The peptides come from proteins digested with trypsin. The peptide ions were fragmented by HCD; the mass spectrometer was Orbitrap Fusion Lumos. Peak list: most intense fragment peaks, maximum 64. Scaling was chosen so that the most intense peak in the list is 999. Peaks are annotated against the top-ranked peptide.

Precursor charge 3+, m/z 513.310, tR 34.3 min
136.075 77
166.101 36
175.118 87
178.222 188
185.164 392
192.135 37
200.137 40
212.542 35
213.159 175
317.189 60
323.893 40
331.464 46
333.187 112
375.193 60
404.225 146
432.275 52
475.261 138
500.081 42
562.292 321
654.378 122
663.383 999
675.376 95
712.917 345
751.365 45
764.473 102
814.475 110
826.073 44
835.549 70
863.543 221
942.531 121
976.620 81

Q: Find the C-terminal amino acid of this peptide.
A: That is arginine (R).

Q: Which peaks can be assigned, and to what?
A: 175.118 is y1, 185.164 is a2, 213.159 is b2, 333.187 is y3, 404.225 is y4, 432.275 is b8++, 475.261 is y5, 562.292 is y6, 654.378 is y13-H2O++, 663.383 is y13++, 675.376 is y7, 712.917 is y14++, 764.473 is b7, 835.549 is a8, 863.543 is b8, 942.531 is y10, 976.620 is b9

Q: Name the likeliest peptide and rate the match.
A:
1) IVNLRPAVLSAAASR - confident, 99%